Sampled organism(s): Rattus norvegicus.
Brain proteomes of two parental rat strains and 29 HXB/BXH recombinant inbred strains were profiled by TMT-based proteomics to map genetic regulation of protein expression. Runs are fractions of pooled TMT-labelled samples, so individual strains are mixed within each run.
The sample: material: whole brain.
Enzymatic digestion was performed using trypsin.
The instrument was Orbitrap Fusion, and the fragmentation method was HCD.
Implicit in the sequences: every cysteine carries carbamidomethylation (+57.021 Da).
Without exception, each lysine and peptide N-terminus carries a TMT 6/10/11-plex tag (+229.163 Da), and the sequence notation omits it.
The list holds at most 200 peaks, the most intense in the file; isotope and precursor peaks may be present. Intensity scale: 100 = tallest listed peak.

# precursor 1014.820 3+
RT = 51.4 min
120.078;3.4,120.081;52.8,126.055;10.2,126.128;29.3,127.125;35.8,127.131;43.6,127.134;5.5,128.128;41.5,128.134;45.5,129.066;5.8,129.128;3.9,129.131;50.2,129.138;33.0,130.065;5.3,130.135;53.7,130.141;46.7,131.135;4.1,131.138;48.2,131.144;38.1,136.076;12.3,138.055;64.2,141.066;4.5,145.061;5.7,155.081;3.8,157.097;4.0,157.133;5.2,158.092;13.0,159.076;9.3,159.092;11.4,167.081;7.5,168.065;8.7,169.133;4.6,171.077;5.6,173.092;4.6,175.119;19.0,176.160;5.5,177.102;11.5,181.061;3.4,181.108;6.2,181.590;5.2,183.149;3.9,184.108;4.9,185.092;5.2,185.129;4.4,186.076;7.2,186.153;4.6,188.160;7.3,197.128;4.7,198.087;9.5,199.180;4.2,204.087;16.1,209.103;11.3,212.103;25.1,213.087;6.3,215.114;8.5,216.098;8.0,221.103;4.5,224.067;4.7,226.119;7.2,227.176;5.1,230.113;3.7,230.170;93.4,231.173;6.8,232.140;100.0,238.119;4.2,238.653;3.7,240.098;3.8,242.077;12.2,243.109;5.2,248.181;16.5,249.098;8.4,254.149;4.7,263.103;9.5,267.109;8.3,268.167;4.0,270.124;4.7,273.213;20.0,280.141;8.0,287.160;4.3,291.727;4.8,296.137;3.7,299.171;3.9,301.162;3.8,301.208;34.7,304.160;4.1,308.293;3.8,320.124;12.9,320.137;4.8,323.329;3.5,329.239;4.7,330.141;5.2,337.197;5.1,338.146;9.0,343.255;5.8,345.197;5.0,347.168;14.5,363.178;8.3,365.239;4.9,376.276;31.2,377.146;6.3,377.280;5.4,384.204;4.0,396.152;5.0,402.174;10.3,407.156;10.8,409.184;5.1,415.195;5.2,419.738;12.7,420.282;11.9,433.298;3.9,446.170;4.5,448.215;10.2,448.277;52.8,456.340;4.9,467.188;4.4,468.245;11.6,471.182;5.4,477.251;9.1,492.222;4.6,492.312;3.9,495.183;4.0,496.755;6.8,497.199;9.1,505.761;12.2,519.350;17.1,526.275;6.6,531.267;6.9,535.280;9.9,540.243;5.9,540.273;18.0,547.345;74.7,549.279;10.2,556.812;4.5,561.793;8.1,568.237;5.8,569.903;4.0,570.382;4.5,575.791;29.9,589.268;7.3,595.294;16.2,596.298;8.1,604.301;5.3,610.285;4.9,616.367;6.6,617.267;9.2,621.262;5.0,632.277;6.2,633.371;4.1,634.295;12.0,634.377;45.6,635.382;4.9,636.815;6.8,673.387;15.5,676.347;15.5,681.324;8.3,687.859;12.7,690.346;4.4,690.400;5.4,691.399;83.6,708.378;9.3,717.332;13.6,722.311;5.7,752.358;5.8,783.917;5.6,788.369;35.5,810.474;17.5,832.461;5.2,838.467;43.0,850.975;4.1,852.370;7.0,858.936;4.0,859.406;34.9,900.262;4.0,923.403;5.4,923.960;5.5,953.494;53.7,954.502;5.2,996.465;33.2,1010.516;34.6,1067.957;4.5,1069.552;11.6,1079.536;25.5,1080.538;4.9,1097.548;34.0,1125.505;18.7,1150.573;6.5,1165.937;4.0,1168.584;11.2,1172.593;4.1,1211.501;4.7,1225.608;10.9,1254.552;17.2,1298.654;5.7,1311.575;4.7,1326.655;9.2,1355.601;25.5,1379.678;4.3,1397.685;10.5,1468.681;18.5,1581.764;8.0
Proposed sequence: AFVSGFDGSAGTAIITEEHAAM[+15.9949]WTDGR
Probability correct: 99%
Modifications: oxidation on M22; Matched intensity: 71%; Cleavages seen: 20 of 26; From protein: Xaa-Pro aminopeptidase 1 (Xpnpep1, O54975); Position in protein: 51-77
Peak annotations: y1 = 175.119 | y2 = 232.140 | y3 = 347.168 | y4 = 448.215 | y5 = 634.295 | y7 = 852.370 | y8 = 923.403 | b1 = 301.208 | b2 = 448.277 | b3 = 547.345 | b4 = 634.377 | b5 = 691.399 | b6 = 838.467 | b7 = 953.494 | b8 = 1010.516 | b9 = 1097.548 | b10 = 1168.584 | b11 = 1225.608 | b12 = 1326.655 | b13 = 1397.685 | y1-NH3 = 158.092 | y2-NH3 = 215.114 | y3-NH3 = 330.141 | y4-NH3++ = 216.098 | y5-NH3 = 617.267 | y6-CH4SO = 717.332 | y7-CH4SO = 788.369 | y8-CH4SO = 859.406 | y9-CH4SO = 996.465 | y10-CH4SO = 1125.505 | y11-CH4SO = 1254.552 | y12-CH4SO = 1355.601 | y13-CH4SO = 1468.681 | y14-CH4SO = 1581.764 | b4-H2O = 616.367 | b5-H2O = 673.387 | b9-H2O = 1079.536 | b10-H2O = 1150.573 | b13-H2O = 1379.678 | a1 = 273.213 | a2 = 420.282 | a3 = 519.350 | a6 = 810.474 | a9 = 1069.552 | a12 = 1298.654 | int(AG) = 129.066 | int(SA-H2O) = 141.066 | int(SG) = 145.061 | int(TA-H2O) = 155.081 | int(AI-CO) = 157.133 | int(SA) = 159.076 | int(TA) = 173.092 | int(HA-CO) = 181.108 | int(AI) = 185.129 | int(II-CO) = 199.180 | int(HA) = 209.103 | int(AGT-H2O) = 212.103 | int(II) = 227.176 | int(AGT) = 230.113 | int(EH-H2O) = 249.098 | int(FD) = 263.103 | int(EH) = 267.109 | int(HAA) = 280.141 | int(GFD) = 320.124 | int(EHA-H2O) = 320.137 | int(EHA) = 338.146 | int(GFDG) = 377.146 | int(EEH) = 396.152 | int(SGFD) = 407.156 | int(EHAA) = 409.184 | int(EEHA) = 467.188 | int(TEEH) = 497.199 | F immonium = 120.081 | W immonium = 159.092 | cleaved tag = 230.170 | reporter = 126.128 | reporter = 127.125 | reporter = 127.131 | reporter = 127.134 | reporter = 128.128 | reporter = 128.134 | reporter = 129.128 | reporter = 129.131 | reporter = 129.138 | reporter = 130.135 | reporter = 130.141 | reporter = 131.135 | reporter = 131.138 | reporter = 131.144 | cleaved tag 13C = 231.173 | b4 13C = 635.382 | b7 13C = 954.502 | b9-H2O 13C = 1080.538